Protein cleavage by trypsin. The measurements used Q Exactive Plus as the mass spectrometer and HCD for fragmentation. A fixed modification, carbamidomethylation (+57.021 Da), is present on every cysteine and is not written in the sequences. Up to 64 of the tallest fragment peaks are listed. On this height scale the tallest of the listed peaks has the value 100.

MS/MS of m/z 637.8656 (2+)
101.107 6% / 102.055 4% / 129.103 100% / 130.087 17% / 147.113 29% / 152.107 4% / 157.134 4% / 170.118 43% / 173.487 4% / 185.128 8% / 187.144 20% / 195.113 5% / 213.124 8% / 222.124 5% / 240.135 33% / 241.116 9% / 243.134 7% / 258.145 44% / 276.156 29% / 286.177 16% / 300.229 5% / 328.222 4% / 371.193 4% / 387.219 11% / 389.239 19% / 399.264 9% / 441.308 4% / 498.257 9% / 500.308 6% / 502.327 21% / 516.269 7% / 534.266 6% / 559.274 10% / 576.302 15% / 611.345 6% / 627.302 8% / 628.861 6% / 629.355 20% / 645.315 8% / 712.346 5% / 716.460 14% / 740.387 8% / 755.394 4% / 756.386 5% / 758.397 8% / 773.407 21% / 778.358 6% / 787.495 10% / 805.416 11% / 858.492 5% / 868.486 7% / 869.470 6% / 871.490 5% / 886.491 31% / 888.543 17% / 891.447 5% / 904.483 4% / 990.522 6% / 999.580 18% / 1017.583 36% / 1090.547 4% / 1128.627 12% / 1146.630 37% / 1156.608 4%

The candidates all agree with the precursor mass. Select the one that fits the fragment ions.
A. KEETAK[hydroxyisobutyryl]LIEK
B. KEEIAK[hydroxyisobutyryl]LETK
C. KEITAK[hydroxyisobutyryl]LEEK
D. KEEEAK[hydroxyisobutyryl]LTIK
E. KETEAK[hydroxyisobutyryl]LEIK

A: KEETAK[hydroxyisobutyryl]LIEK. Matched b and y ions: 15 for A, 6 for B, 8 for C, 6 for D and 12 for E.

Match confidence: strong
Explained peaks:
101.107 a1
102.055 Imm-E
129.103 y1-H2O
130.087 y1-NH3
147.113 y1
240.135 b2-H2O
243.134 int. IE
258.145 b2
276.156 y2
286.177 int. AK[hydroxyisobutyryl]
300.229 int. K[hydroxyisobutyryl]L-CO
328.222 int. K[hydroxyisobutyryl]L
389.239 y3
399.264 int. AK[hydroxyisobutyryl]L
441.308 int. K[hydroxyisobutyryl]LI
500.308 int. TAK[hydroxyisobutyryl]L
502.327 y4
516.269 int. ETAK[hydroxyisobutyryl]
559.274 b5
628.861 parent-H2O++
629.355 parent-NH3++
716.460 y5
755.394 b6-H2O
756.386 b6-NH3
773.407 b6
787.495 y6
858.492 a7
868.486 b7-H2O
869.470 b7-NH3
886.491 b7
888.543 y7
999.580 b8
1017.583 y8
1128.627 b9
1146.630 y9